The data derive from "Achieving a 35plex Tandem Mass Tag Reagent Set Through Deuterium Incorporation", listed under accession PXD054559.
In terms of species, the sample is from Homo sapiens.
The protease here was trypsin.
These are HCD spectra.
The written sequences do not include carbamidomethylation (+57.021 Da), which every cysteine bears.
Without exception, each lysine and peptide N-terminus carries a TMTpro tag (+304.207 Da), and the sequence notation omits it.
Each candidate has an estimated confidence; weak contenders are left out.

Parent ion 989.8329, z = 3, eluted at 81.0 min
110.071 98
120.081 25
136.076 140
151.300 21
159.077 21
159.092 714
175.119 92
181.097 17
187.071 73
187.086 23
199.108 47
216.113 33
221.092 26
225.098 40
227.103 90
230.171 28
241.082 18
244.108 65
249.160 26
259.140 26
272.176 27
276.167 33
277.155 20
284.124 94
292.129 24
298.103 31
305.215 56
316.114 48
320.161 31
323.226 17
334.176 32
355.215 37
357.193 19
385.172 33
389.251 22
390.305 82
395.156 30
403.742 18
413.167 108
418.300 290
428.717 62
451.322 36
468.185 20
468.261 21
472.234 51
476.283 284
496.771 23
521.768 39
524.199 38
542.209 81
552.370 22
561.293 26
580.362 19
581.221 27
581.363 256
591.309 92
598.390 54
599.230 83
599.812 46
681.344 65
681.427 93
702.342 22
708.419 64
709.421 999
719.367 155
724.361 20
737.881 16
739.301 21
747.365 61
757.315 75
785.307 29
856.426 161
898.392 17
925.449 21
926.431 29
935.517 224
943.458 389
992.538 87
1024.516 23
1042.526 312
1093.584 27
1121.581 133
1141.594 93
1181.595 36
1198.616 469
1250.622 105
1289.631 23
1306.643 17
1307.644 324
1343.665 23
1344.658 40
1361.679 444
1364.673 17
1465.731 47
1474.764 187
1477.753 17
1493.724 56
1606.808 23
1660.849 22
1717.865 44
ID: IYQPEGEEGWLYGVVSHQDSITR 99%
PTMs: only the fixed ones | Molecular formula: C127[13C]7H200N32[15N]2O42 | Explained intensity: 90% | Cleavages seen: 21 of 22 | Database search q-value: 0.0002 | Organism: Homo sapiens | Precursor neutral mass: 2966.477 Da
Annotated peaks:
m/z 110.071: imm. H
m/z 136.076: imm. Y
m/z 159.077: internal-EG-CO
m/z 159.092: imm. W
m/z 175.119: y1
m/z 187.071: internal-EG
m/z 199.108: internal-PE-CO
m/z 216.113: internal-GW-CO
m/z 221.092: internal-YG
m/z 225.098: internal-SH
m/z 227.103: internal-PE
m/z 244.108: internal-GW
m/z 249.160: internal-LY-CO
m/z 259.140: y2-NH3
m/z 276.167: y2
m/z 277.155: internal-LY
m/z 284.124: internal-PEG
m/z 292.129: internal-YQ
m/z 298.103: internal-EGE-H2O
m/z 305.215: cleaved tag
m/z 316.114: internal-EGE
m/z 320.161: internal-YGV
m/z 334.176: internal-LYG
m/z 357.193: internal-GWL
m/z 389.251: y3
m/z 390.305: a1
m/z 413.167: internal-PEGE
m/z 418.300: b1
m/z 428.717: y7++
m/z 468.185: internal-SHQD
m/z 472.234: y8++
m/z 476.283: y4
m/z 521.768: y9++
m/z 542.209: internal-PEGEE
m/z 581.363: b2
m/z 591.309: y5
m/z 599.230: internal-PEGEEG
m/z 599.812: y11++
m/z 681.344: y12++
m/z 681.427: a3
m/z 702.342: y6-NH3
m/z 709.421: b3
m/z 719.367: y6
m/z 737.881: y13++
m/z 856.426: y7
m/z 925.449: y8-H2O
m/z 926.431: y8-NH3
m/z 935.517: b5
m/z 943.458: y8
m/z 992.538: b6
m/z 1024.516: y9-H2O
m/z 1042.526: y9
m/z 1093.584: a7
m/z 1121.581: b7
m/z 1141.594: y10
m/z 1181.595: y11-NH3
m/z 1198.616: y11
m/z 1250.622: b8
m/z 1289.631: b9-H2O
m/z 1307.644: b9
m/z 1343.665: y12-H2O
m/z 1344.658: y12-NH3
m/z 1361.679: y12
m/z 1465.731: a10
m/z 1474.764: y13
m/z 1493.724: b10
m/z 1606.808: b11
m/z 1660.849: y14
m/z 1717.865: y15